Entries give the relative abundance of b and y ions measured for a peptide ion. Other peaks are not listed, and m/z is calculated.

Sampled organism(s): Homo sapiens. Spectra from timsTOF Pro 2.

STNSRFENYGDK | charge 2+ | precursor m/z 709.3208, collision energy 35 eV
482.225 860 y(4)
546.263 999 b(5)
596.267 910 y(5)
693.331 475 b(6)
822.374 564 b(7)
872.378 742 y(7)
936.417 544 b(8)
1099.480 524 b(9)
1271.529 406 b(11)

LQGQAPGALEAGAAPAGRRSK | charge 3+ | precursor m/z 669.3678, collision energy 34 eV
242.150 999 b(2)
299.171 514 b(3)
498.267 183 b(5)
754.918 535 y(16)(2+)
790.437 718 y(17)(2+)
882.977 577 y(19)(2+)
970.554 352 y(10)
1036.542 373 b(11)

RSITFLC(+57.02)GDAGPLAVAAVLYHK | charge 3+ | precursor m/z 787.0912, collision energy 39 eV
284.172 467 y(2)
359.716 585 b(6)(2+)
439.731 77 b(7)(2+)
447.235 512 y(3)
450.769 398 y(8)(2+)
458.272 544 b(4)
468.242 162 b(8)(2+)
486.287 524 y(9)(2+)
525.755 353 b(9)(2+)
560.319 406 y(4)
561.274 715 b(10)(2+)
589.785 422 b(11)(2+)
591.356 422 y(11)(2+)
605.341 309 b(5)
619.866 357 y(12)(2+)
638.311 617 b(12)(2+)
659.388 557 y(5)
694.853 581 b(13)(2+)
718.425 349 b(6)
730.372 999 b(14)(2+)
730.425 569 y(6)
779.906 300 b(15)(2+)
801.462 463 y(7)
815.424 361 b(16)(2+)
821.424 455 y(16)(2+)
850.943 475 b(17)(2+)
878.455 540 b(7)
900.530 487 y(8)
935.477 268 b(8)
957.019 613 b(19)(2+)
971.567 621 y(9)
1050.504 264 b(9)
1084.651 337 y(10)
1121.541 284 b(10)
1178.562 366 b(11)
1181.704 296 y(11)
1238.726 211 y(12)
1459.736 215 b(14)
1629.842 114 b(16)

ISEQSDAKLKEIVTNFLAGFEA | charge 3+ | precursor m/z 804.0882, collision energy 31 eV
366.166 999 y(3)
423.187 520 y(4)
494.225 539 y(5)
660.284 126 b(6)
671.864 622 b(12)(2+)
721.398 832 b(13)(2+)
754.377 329 y(7)
828.944 694 b(15)(2+)
902.478 515 b(16)(2+)
959.020 425 b(17)(2+)
977.020 425 y(18)(2+)
994.539 604 b(18)(2+)
1023.049 508 b(19)(2+)
1041.049 539 y(19)(2+)
1096.583 532 b(20)(2+)
1100.595 377 b(10)
1105.571 497 y(20)(2+)
1161.105 688 b(21)(2+)

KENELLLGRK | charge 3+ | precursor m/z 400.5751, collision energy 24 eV
473.319 999 y(4)
501.230 699 b(4)
536.311 953 y(9)(2+)
586.404 620 y(5)
614.314 477 b(5)
727.398 522 b(6)

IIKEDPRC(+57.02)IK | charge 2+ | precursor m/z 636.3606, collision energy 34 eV
420.228 999 y(3)
673.381 858 y(5)
788.408 868 y(6)
917.451 605 y(7)
1045.546 515 y(8)

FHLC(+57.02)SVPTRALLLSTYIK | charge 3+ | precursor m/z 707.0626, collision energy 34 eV
398.219 445 b(3)
558.249 539 b(4)
645.281 999 b(5)
724.424 470 y(6)
744.350 371 b(6)
781.469 435 y(14)(2+)
841.403 470 b(7)
861.485 831 y(15)(2+)
918.027 549 y(16)(2+)

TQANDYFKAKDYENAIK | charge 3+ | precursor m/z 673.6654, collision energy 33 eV
230.114 285 b(2)
260.197 402 y(2)
331.234 383 y(3)
445.277 334 y(4)
490.756 451 y(8)(2+)
574.320 311 y(5)
590.322 272 y(10)(2+)
663.856 370 y(11)(2+)
693.284 230 b(6)
737.383 201 y(6)
745.388 289 y(12)(2+)
802.901 292 y(13)(2+)
852.410 444 y(7)
859.923 431 y(14)(2+)
895.441 999 y(15)(2+)
980.505 165 y(8)
1051.542 295 y(9)

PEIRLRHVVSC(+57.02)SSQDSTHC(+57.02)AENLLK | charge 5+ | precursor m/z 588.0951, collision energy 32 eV
260.197 558 y(2)
383.240 576 b(6)(2+)
424.221 251 y(7)(2+)
451.770 631 b(7)(2+)
492.750 613 y(8)(2+)
496.288 502 b(4)
501.304 999 b(8)(2+)
543.274 362 y(9)(2+)
550.838 864 b(9)(2+)
586.790 460 y(10)(2+)
594.354 582 b(10)(2+)
644.304 668 y(11)(2+)
674.369 643 b(11)(2+)
687.404 650 y(6)
717.885 460 b(12)(2+)
751.849 570 y(13)(2+)
795.365 711 y(14)(2+)
847.434 423 y(7)
875.380 398 y(15)(2+)
918.896 423 y(16)(2+)
984.493 521 y(8)
1172.573 803 y(10)

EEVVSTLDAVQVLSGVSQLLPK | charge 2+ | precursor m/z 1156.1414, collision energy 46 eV
244.166 929 y(2)
357.250 880 y(3)
358.161 950 b(3)
457.229 692 b(4)
470.334 622 y(4)
544.261 587 b(5)
598.392 622 y(5)
685.424 587 y(6)
758.393 238 b(7)
784.493 224 y(7)
841.514 901 y(8)
873.420 740 b(8)
928.546 300 y(9)
944.457 601 b(9)
1041.630 63 y(10)
1043.526 971 b(10)
1140.699 594 y(11)
1171.584 419 b(11)
1268.757 999 y(12)
1270.652 286 b(12)
1383.737 538 b(13)
1438.863 510 y(14)
1470.769 552 b(14)
1553.890 797 y(15)
1626.859 63 b(16)
1666.974 321 y(16)

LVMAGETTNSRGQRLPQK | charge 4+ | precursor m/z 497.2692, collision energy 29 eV
275.171 746 y(2)
344.200 787 b(3)
372.224 445 y(3)
413.748 800 y(7)(2+)
485.308 622 y(4)
642.860 643 y(11)(2+)
693.384 712 y(12)(2+)
757.905 999 y(13)(2+)
786.416 910 y(14)(2+)
821.935 637 y(15)(2+)
856.449 691 b(16)(2+)
887.455 698 y(16)(2+)